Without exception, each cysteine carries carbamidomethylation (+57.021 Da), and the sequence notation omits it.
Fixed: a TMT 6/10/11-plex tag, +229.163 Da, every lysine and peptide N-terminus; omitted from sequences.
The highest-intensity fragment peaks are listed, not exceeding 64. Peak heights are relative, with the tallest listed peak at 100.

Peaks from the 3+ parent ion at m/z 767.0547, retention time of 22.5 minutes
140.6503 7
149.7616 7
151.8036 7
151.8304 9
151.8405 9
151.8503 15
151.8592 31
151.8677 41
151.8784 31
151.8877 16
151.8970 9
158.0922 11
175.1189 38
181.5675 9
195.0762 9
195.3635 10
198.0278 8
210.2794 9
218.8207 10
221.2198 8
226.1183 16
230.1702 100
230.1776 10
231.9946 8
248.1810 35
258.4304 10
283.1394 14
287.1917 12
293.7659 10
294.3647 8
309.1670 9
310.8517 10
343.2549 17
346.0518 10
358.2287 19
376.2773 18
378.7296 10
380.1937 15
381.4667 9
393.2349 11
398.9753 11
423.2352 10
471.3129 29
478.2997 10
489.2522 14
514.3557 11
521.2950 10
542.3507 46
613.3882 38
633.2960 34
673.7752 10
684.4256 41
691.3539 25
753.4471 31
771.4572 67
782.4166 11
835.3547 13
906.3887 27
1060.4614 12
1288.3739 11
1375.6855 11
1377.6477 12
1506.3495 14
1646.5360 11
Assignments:
ion	m/z
y1	175.12
y6	633.30
y8	835.35
y9	906.39
b1	343.25
b2	471.31
b3	542.35
b4	613.39
b5	684.43
b6	771.46
y1-NH3	158.09
y11-H2O	1060.46
b6-H2O	753.45
a3	514.36
int(PAN)	283.14
int(PPAN)	380.19
whole tag	230.17
Top candidate: IQAAASPPANATAASDTNAGDR
Estimated confidence: fairly high, 90%
Modifications: only the fixed ones | Chemical formula: C91[13C]4H156N29[15N]O36 | Calculated mass: 2298.1403 Da | Taxon: Rattus norvegicus | Residues the ladder does not order: P7-A13, S15-D16, T17-D21

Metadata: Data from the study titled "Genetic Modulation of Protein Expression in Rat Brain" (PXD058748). Derived from Rattus norvegicus. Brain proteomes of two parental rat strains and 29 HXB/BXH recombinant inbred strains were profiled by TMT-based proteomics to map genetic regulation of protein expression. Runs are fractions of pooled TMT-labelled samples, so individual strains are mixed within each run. Experimental condition: material: whole brain. Digestion enzyme: trypsin. The instrument was Orbitrap Fusion, and the fragmentation method was HCD.